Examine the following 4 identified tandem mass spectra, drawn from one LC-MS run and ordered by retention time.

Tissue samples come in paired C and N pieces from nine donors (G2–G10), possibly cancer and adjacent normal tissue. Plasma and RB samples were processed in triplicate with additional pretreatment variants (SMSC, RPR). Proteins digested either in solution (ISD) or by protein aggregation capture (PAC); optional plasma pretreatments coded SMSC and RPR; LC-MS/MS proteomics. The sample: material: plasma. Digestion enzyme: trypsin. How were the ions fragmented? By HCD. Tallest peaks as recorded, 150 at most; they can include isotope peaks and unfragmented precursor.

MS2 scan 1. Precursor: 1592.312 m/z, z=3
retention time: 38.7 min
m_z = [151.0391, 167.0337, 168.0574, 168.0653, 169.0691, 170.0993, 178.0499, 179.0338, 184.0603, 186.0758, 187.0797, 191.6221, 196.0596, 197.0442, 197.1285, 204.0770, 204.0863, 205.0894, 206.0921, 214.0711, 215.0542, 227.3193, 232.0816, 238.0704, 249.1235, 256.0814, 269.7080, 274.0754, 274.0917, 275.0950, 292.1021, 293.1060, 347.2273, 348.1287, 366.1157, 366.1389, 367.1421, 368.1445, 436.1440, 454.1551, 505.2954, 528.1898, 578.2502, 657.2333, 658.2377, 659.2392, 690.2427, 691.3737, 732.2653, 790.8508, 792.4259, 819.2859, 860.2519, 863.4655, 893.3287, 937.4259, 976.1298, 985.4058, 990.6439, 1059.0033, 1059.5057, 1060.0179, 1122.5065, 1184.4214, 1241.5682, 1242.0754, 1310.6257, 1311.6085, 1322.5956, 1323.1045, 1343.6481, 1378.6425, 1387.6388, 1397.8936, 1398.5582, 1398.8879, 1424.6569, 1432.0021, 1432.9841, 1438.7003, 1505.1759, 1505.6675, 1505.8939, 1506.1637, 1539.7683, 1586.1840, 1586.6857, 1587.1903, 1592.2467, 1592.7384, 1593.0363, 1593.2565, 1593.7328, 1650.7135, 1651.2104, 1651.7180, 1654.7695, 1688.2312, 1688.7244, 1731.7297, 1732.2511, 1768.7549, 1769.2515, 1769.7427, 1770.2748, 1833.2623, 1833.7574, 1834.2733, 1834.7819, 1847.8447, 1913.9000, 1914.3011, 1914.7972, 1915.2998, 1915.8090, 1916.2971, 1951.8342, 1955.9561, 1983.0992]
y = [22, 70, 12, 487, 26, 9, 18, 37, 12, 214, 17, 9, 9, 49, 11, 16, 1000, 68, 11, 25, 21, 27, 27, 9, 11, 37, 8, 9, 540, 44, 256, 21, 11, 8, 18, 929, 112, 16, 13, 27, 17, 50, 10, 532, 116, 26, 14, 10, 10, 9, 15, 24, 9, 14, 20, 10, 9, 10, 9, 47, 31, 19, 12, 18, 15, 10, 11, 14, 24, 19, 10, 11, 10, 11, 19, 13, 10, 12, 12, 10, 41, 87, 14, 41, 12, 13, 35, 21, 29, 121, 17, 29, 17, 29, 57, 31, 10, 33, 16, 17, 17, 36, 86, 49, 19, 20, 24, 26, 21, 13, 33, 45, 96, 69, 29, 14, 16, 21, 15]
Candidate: FEVDSPVYN[+2861.0001]ATWSASLK
Match probability: 90%
Molecular formula: C197H304N28O107; Backbone bonds with an ion: 5 of 16
What each peak is: HexNAc-2H2O oxonium 168.0653, HexNAc-2H2O oxonium isotope 169.0691, HexNAc-H2O oxonium 186.0758, HexNAc-H2O oxonium isotope 187.0797, int PV 197.1285, HexNAc oxonium 204.0863, HexNAc oxonium isotope 205.0894, HexNAc oxonium 2nd isotope 206.0921, a2 249.1235, NeuAc-H2O oxonium 274.0917, NeuAc-H2O oxonium isotope 275.0950, NeuAc oxonium 292.1021, NeuAc oxonium isotope 293.1060, y3 347.2273, HexHexNAc oxonium 366.1389, HexHexNAc oxonium isotope 367.1421, HexHexNAc oxonium 2nd isotope 368.1445, y5 505.2954, Hex2HexNAc oxonium 528.1898, b5 578.2502, HexHexNAcNeuAc oxonium 657.2333, HexHexNAcNeuAc oxonium isotope 658.2377, HexHexNAcNeuAc oxonium 2nd isotope 659.2392, y7 792.4259, y8 863.4655, Y1²⁺ 1059.0033, Y1²⁺ isotope 1059.5057, b10 1122.5065, Y3²⁺ 1241.5682, Y3²⁺ isotope 1242.0754, Y4²⁺ 1322.5956, Y4²⁺ isotope 1323.1045, Y0 1913.9000

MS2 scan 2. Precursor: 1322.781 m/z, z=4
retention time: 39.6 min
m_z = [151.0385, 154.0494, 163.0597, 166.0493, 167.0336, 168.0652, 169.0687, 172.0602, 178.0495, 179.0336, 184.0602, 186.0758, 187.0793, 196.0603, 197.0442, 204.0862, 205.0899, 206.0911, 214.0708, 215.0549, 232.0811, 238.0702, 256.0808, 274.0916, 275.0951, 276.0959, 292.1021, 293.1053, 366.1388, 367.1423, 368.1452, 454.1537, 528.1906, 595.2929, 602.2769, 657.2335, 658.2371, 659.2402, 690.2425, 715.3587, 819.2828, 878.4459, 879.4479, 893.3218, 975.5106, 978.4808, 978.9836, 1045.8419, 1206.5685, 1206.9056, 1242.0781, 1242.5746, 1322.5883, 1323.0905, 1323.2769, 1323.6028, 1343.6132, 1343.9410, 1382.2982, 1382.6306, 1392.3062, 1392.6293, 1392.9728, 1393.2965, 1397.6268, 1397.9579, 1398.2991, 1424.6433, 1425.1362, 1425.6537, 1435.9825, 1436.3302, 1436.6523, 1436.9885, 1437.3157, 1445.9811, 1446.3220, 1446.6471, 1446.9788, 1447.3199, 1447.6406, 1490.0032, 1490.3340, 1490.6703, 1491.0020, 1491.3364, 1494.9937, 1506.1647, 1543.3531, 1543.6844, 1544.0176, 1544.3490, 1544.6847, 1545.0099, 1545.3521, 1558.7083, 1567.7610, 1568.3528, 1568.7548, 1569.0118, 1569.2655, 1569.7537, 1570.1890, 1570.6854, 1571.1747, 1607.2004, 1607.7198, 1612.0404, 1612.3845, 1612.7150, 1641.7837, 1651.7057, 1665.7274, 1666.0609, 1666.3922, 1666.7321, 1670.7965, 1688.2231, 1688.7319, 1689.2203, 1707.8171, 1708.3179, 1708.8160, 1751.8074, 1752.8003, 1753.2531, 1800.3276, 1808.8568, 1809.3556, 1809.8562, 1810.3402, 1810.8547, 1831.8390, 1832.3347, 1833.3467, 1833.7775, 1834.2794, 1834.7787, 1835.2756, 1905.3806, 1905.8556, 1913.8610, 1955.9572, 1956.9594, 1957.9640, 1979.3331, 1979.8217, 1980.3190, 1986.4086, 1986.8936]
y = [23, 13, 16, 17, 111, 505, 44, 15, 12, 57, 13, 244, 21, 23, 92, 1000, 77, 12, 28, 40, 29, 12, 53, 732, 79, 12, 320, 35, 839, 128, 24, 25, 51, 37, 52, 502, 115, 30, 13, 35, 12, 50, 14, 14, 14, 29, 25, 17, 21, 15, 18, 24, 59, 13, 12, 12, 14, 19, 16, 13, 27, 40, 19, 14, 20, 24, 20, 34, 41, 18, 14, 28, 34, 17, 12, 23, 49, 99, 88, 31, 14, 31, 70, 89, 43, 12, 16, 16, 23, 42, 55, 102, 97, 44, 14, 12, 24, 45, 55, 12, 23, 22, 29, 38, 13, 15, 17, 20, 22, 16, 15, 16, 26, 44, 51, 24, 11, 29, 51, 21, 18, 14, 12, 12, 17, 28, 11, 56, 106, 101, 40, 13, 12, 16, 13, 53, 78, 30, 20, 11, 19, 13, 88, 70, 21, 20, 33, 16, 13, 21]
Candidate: YTGNASALFILPDQDK plus an N-glycan near 3535 Da; its composition is open
Match probability: 90%
What each peak is: HexNAc-2H2O oxonium 168.0652, HexNAc-2H2O oxonium isotope 169.0687, HexNAc-H2O oxonium 186.0758, HexNAc-H2O oxonium isotope 187.0793, HexNAc oxonium 204.0862, HexNAc oxonium isotope 205.0899, HexNAc oxonium 2nd isotope 206.0911, NeuAc-H2O oxonium 274.0916, NeuAc-H2O oxonium isotope 275.0951, NeuAc-H2O oxonium 2nd isotope 276.0959, NeuAc oxonium 292.1021, NeuAc oxonium isotope 293.1053, HexHexNAc oxonium 366.1388, HexHexNAc oxonium isotope 367.1423, HexHexNAc oxonium 2nd isotope 368.1452, Hex2HexNAc oxonium 528.1906, y5 602.2769, HexHexNAcNeuAc oxonium 657.2335, HexHexNAcNeuAc oxonium isotope 658.2371, HexHexNAcNeuAc oxonium 2nd isotope 659.2402, y6 715.3587, y8 975.5106, Y1²⁺ 978.4808, Y1²⁺ isotope 978.9836, Y4²⁺ 1242.0781, Y4²⁺ isotope 1242.5746, Y1 1955.9572, Y1 isotope 1956.9594, Y1 2nd isotope 1957.9640

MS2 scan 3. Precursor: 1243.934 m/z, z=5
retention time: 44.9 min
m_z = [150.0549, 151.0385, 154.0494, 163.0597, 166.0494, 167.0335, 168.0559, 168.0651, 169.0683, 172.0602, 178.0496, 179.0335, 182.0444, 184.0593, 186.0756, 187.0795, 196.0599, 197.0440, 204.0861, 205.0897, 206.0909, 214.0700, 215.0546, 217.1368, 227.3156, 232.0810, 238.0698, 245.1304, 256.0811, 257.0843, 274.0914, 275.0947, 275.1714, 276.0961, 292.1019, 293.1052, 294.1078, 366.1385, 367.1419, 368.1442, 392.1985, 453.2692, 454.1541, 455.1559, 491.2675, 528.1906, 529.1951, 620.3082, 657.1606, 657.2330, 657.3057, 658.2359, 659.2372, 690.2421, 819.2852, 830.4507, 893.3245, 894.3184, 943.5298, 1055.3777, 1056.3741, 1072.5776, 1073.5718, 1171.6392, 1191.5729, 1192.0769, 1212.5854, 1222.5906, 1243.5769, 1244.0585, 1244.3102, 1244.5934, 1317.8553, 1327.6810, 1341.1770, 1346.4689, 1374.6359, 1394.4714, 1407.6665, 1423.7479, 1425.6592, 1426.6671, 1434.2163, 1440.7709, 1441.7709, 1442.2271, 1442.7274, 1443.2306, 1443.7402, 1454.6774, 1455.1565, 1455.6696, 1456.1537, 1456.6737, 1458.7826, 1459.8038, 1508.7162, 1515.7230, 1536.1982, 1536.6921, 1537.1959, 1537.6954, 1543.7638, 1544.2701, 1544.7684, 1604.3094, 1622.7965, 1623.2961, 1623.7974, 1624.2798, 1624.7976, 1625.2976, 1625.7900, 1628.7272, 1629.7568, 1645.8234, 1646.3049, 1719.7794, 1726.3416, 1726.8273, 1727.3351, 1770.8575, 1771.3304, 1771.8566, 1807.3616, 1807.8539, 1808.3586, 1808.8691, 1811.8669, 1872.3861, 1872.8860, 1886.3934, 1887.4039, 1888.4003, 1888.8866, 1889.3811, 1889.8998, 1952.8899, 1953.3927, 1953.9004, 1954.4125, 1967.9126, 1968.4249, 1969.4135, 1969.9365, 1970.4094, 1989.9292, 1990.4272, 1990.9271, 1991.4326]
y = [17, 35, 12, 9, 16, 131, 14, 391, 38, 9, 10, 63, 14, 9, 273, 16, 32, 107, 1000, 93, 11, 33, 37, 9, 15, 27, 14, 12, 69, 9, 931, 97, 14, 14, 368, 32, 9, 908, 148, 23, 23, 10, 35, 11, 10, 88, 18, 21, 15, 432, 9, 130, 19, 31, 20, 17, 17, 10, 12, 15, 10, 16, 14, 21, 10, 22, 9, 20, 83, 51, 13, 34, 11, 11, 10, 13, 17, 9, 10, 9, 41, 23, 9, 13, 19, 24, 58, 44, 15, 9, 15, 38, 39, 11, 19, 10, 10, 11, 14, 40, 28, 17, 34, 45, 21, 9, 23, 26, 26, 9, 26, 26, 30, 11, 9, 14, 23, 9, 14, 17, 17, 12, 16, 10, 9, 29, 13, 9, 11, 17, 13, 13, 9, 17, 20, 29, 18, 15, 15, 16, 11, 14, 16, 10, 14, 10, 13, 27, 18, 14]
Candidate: MLFVEPILEVSSLPTTNSTTNSATK plus an N-glycan near 3535 Da; its composition is open
Match probability: 90%
What each peak is: HexNAc-2H2O oxonium 168.0651, HexNAc-2H2O oxonium isotope 169.0683, HexNAc-H2O oxonium 186.0756, HexNAc-H2O oxonium isotope 187.0795, HexNAc oxonium 204.0861, HexNAc oxonium isotope 205.0897, HexNAc oxonium 2nd isotope 206.0909, b2 245.1304, NeuAc-H2O oxonium 274.0914, NeuAc-H2O oxonium isotope 275.0947, NeuAc-H2O oxonium 2nd isotope 276.0961, NeuAc oxonium 292.1019, NeuAc oxonium isotope 293.1052, NeuAc oxonium 2nd isotope 294.1078, HexHexNAc oxonium 366.1385, HexHexNAc oxonium isotope 367.1419, HexHexNAc oxonium 2nd isotope 368.1442, b3 392.1985, int EPIL 453.2692, Hex2HexNAc oxonium 528.1906, Hex2HexNAc oxonium isotope 529.1951, b5 620.3082, HexHexNAcNeuAc oxonium 657.2330, HexHexNAcNeuAc oxonium isotope 658.2359, HexHexNAcNeuAc oxonium 2nd isotope 659.2372, b7 830.4507, b8 943.5298, b9 1072.5776, b9 isotope 1073.5718, b10 1171.6392, y12 1222.5906, b12-H2O 1327.6810, b13-H2O 1440.7709, b13-H2O isotope 1441.7709, Y1²⁺ 1442.2271, Y1²⁺ isotope 1442.7274, Y1²⁺ 2nd isotope 1443.2306, Y1²⁺ 3rd isotope 1443.7402, b13 1458.7826, Y2²⁺ 1543.7638, Y2²⁺ isotope 1544.2701, Y2²⁺ 2nd isotope 1544.7684

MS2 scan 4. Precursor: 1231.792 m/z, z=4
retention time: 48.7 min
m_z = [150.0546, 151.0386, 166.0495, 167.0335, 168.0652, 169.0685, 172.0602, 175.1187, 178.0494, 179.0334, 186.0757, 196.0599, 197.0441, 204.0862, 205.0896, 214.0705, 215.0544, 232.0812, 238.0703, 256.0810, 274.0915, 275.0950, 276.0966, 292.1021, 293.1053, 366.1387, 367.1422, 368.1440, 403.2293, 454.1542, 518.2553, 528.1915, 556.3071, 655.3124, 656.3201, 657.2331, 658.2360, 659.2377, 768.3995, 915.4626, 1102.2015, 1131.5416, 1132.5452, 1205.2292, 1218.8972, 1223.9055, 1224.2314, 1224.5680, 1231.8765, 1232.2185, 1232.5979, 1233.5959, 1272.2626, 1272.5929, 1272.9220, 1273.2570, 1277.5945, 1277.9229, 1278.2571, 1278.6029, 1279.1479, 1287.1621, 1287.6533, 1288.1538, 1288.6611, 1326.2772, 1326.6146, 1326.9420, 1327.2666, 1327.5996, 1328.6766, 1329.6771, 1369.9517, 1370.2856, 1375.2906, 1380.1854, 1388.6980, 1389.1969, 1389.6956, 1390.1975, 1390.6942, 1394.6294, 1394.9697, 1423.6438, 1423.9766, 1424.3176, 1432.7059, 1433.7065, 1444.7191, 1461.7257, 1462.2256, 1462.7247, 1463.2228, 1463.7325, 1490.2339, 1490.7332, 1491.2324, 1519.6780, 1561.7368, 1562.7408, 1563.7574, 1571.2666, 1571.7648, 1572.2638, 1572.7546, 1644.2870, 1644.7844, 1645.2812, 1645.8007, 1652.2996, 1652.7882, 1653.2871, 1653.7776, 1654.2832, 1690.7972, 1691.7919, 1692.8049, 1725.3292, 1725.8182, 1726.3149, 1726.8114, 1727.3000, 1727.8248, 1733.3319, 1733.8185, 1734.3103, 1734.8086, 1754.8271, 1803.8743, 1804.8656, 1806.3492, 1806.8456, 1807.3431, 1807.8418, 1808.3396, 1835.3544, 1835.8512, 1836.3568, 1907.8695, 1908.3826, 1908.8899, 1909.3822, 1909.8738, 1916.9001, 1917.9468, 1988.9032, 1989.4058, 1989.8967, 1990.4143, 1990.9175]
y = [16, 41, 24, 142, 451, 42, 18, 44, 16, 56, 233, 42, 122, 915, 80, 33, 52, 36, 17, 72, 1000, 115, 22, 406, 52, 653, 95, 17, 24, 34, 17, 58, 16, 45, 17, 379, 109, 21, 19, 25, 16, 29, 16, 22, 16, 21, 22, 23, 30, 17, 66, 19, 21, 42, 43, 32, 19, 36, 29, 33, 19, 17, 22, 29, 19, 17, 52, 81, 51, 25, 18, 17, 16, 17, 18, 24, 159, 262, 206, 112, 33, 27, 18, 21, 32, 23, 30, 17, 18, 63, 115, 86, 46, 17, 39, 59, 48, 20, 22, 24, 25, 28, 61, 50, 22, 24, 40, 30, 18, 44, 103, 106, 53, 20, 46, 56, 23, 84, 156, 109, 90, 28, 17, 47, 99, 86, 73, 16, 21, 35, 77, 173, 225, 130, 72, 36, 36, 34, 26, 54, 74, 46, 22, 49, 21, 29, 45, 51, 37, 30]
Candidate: VTQN[+2350.8304]LTLIEESLTSEFIHDIDR
Match probability: 90%
Molecular formula: C202H327N35O105; Backbone bonds with an ion: 12 of 21
What each peak is: HexNAc-2H2O oxonium 168.0652, HexNAc-2H2O oxonium isotope 169.0685, y1 175.1187, HexNAc-H2O oxonium 186.0757, HexNAc oxonium 204.0862, HexNAc oxonium isotope 205.0896, NeuAc-H2O oxonium 274.0915, NeuAc-H2O oxonium isotope 275.0950, NeuAc-H2O oxonium 2nd isotope 276.0966, NeuAc oxonium 292.1021, NeuAc oxonium isotope 293.1053, HexHexNAc oxonium 366.1387, HexHexNAc oxonium isotope 367.1422, HexHexNAc oxonium 2nd isotope 368.1440, y3 403.2293, y4 518.2553, Hex2HexNAc oxonium 528.1915, b5 556.3071, y5 655.3124, y5 isotope 656.3201, HexHexNAcNeuAc oxonium 657.2331, HexHexNAcNeuAc oxonium isotope 658.2360, HexHexNAcNeuAc oxonium 2nd isotope 659.2377, y6 768.3995, y7 915.4626, y9 1131.5416, y9 isotope 1132.5452, Y0²⁺ 1287.1621, Y0²⁺ isotope 1287.6533, Y0²⁺ 2nd isotope 1288.1538, Y0²⁺ 3rd isotope 1288.6611, Y1²⁺ 1388.6980, Y1²⁺ isotope 1389.1969, Y1²⁺ 2nd isotope 1389.6956, Y1²⁺ 3rd isotope 1390.1975, y12 1432.7059, y12 isotope 1433.7065, Y1+Fuc²⁺ 1461.7257, Y1+Fuc²⁺ isotope 1462.2256, Y1+Fuc²⁺ 2nd isotope 1462.7247, Y1+Fuc²⁺ 3rd isotope 1463.2228, Y2²⁺ 1490.2339, Y2²⁺ isotope 1490.7332, Y2²⁺ 2nd isotope 1491.2324, y13 1561.7368, y13 isotope 1562.7408, y13 2nd isotope 1563.7574, Y3²⁺ 1571.2666, Y3²⁺ isotope 1571.7648, Y3²⁺ 2nd isotope 1572.2638, Y3²⁺ 3rd isotope 1572.7546, Y4²⁺ 1652.2996, Y4²⁺ isotope 1652.7882, Y4²⁺ 2nd isotope 1653.2871, Y4²⁺ 3rd isotope 1653.7776, y14 1690.7972, y14 isotope 1691.7919, y14 2nd isotope 1692.8049, y15 1803.8743, y15 isotope 1804.8656